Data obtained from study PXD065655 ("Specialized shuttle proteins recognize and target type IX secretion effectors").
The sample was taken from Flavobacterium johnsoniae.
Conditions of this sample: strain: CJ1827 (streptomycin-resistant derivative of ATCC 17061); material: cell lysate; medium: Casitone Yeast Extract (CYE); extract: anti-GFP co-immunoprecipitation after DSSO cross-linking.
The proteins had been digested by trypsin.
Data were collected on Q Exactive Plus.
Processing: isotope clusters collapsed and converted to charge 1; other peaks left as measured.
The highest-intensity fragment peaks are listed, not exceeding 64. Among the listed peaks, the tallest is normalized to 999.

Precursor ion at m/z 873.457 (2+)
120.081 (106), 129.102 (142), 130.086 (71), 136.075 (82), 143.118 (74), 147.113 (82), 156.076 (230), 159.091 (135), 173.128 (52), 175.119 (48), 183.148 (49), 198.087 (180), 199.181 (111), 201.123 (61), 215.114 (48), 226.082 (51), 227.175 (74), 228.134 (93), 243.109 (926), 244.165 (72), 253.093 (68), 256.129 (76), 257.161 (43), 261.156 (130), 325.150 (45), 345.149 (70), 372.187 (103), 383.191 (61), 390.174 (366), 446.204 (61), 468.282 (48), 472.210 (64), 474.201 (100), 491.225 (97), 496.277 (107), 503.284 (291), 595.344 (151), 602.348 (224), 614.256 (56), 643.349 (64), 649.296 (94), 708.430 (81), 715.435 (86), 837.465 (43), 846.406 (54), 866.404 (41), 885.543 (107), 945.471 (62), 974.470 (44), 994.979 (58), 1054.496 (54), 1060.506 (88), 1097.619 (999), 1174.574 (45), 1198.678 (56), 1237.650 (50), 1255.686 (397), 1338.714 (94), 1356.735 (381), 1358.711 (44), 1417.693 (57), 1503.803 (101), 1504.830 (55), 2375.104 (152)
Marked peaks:
y10: 1097.619
b2: 243.109
y12: 1255.686
b3: 390.174
y4: 503.284
y5: 602.348
int PDGLIV: 595.344
y1-18: 129.102
y2: 261.156
int LI-28: 199.181
int PDGLI: 496.277
y8: 885.543
immonium F: 120.081
y3-18: 372.187
y14: 1503.803
b4-17: 474.201
b4: 491.225
b13-18: 1338.714
b6: 649.296
y6: 715.435
y1: 147.113
int GTP: 256.129
int LI: 227.175
y1-17: 130.086
int PDGL: 383.191
y11: 1198.678
b2-17: 226.082
a2: 215.114
Likeliest peptide: (cam)-ANFTGTPDGLIVIENK
ID confidence: 0.70
Also possible: none of these 0.30